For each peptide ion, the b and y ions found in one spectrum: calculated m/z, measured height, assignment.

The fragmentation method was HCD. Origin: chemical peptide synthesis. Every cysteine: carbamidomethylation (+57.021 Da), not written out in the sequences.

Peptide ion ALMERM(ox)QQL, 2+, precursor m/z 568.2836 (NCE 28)
132.102	6 [y1]
185.128	70 [b2]
260.160	11 [y2]
316.169	9 [b3]
374.678	1 [b6^2]
388.219	2 [y3]
438.707	15 [b7^2]
445.212	4 [b4]
476.223	29 [y7^2]
502.736	38 [b8^2]
532.765	7 [y8^2]
535.254	3 [y4]
601.313	10 [b5]
691.356	19 [y5]
748.348	15 [b6]
820.398	50 [y6]
876.407	48 [b7]
951.439	100 [y7]
1004.465	14 [b8]
1064.523	2 [y8]

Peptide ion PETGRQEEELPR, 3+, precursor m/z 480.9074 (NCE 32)
175.119	7 [y1]
193.132	1 [y3^2]
227.103	13 [b2]
272.172	7 [y2]
328.150	1 [b3]
385.256	11 [y3]
399.691	1 [b7^2]
464.212	2 [b8^2]
514.298	6 [y4]
557.286	12 [y9^2]
607.810	100 [y10^2]
643.341	5 [y5]
672.331	98 [y11^2]
772.384	2 [y6]
900.442	2 [y7]

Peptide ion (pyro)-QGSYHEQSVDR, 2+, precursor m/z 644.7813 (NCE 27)
175.119	42 [y1]
290.146	11 [y2]
389.214	10 [y3]
435.707	87 [y7^2]
476.246	41 [y4]
517.239	12 [y8^2]
556.215	57 [b5]
560.755	9 [y9^2]
604.305	47 [y5]
685.258	42 [b6]
733.348	100 [y6]
813.316	28 [b7]
870.406	31 [y7]
900.348	6 [b8]
999.417	7 [b9]
1114.444	30 [b10]

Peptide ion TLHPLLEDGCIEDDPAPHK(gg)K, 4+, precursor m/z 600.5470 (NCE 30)
147.113	10 [y1]
215.139	15 [b2]
312.185	16 [y4^2]
338.213	2 [b6^2]
347.703	2 [y5^2]
352.198	29 [b3]
389.251	14 [y2]
396.230	100 [y6^2]
402.734	5 [b7^2]
421.882	5 [y10^3]
449.251	2 [b4]
453.743	16 [y7^2]
460.248	10 [b8^2]
475.226	4 [y11^3]
488.759	10 [b9^2]
511.257	33 [y8^2]
526.310	6 [y3]
562.335	30 [b5]
568.774	5 [b10^2]
575.778	80 [y9^2]
623.362	70 [y4]
632.320	71 [y10^2]
675.419	38 [b6]
694.399	7 [y5]
712.335	10 [y11^2]
740.846	11 [y12^2]
791.452	48 [y6]
798.360	10 [y13^2]
804.461	23 [b7]
862.881	2 [y14^2]
906.479	8 [y7]
919.488	15 [b8]
976.510	24 [b9]
1021.506	12 [y8]
1136.541	21 [b10]
1150.549	10 [y9]

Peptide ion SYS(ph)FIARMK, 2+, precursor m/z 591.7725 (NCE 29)
147.113	23 [y1]
251.103	39 [b2]
278.153	15 [y2]
383.226	7 [y6^2]
418.101	10 [b3]
434.254	19 [y3]
466.725	15 [y7^2]
505.292	95 [y4]
618.376	86 [y5]
765.444	100 [y6]
932.442	31 [y7]

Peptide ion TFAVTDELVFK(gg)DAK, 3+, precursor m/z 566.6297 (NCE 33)
147.113	12 [y1]
218.150	17 [y2]
249.123	38 [b2]
320.160	21 [b3]
333.177	21 [y3]
361.695	5 [y5^2]
411.229	3 [y6^2]
419.229	8 [b4]
575.315	33 [y4]
635.304	4 [b6]
640.330	4 [y10^2]
722.383	100 [y5]
725.383	4 [y12^2]
764.346	11 [b7]
776.388	3 [b13^2]
821.452	64 [y6]
877.430	3 [b8]
934.536	24 [y7]
1063.578	8 [y8]
1178.605	11 [y9]
1279.653	16 [y10]

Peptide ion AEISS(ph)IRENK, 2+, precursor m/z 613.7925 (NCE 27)
147.113	12 [y1]
201.087	100 [b2]
261.156	22 [y2]
314.171	23 [b3]
390.198	5 [y3]
401.203	9 [b4]
457.211	7 [y7^2]
513.753	40 [y8^2]
546.299	21 [y4]
578.274	7 [y9^2]
659.383	15 [y5]
826.382	13 [y6]
837.387	5 [b7]
913.414	33 [y7]
966.429	12 [b8]
1026.498	22 [y8]
1080.472	7 [b9]

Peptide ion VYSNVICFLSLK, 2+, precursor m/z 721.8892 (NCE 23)
147.113	6 [y1]
260.197	6 [y2]
263.139	47 [b2]
347.229	28 [y3]
350.171	14 [b3]
460.313	6 [y4]
464.214	16 [b4]
563.282	34 [b5]
590.823	15 [y10^2]
607.381	7 [y5]
672.355	15 [y11^2]
676.366	9 [b6]
767.412	44 [y6]
836.397	2 [b7]
880.496	100 [y7]
979.565	17 [y8]
983.466	2 [b8]
1093.607	20 [y9]
1096.550	8 [b9]
1180.639	100 [y10]
1183.582	2 [b10]
1343.703	5 [y11]

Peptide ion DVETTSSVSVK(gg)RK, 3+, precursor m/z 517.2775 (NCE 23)
215.103	16 [b2]
344.145	3 [b3]
445.193	1 [b4]
459.280	1 [y7^2]
502.796	3 [y8^2]
553.320	8 [y9^2]
603.844	27 [y10^2]
668.365	100 [y11^2]

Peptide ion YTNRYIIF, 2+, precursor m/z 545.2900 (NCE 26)
166.086	40 [y1]
265.118	3 [b2]
279.170	28 [y2]
349.666	7 [b5^2]
406.208	15 [b6^2]
462.751	6 [b7^2]
535.262	7 [b4]
698.326	13 [b5]
711.419	2 [y5]
811.410	100 [b6]
825.462	11 [y6]
924.494	57 [b7]
926.509	6 [y7]

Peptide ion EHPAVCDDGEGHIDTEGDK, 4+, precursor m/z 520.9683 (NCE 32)
147.113	21 [y1]
262.140	10 [y2]
267.109	80 [b2]
319.161	39 [y3]
347.652	4 [b6^2]
364.162	11 [b3]
389.185	6 [y7^2]
435.199	97 [b4]
448.204	6 [y4]
457.714	20 [y8^2]
486.225	51 [y9^2]
516.535	13 [y14^3]
534.267	89 [b5]
549.251	31 [y5]
550.746	14 [y10^2]
579.257	100 [y11^2]
636.771	81 [y12^2]
664.278	48 [y6]
694.284	90 [y13^2]
774.299	24 [y14^2]
777.362	48 [y7]
809.325	4 [b7]
914.421	15 [y8]
971.443	26 [y9]
1157.507	4 [y11]
1272.534	3 [y12]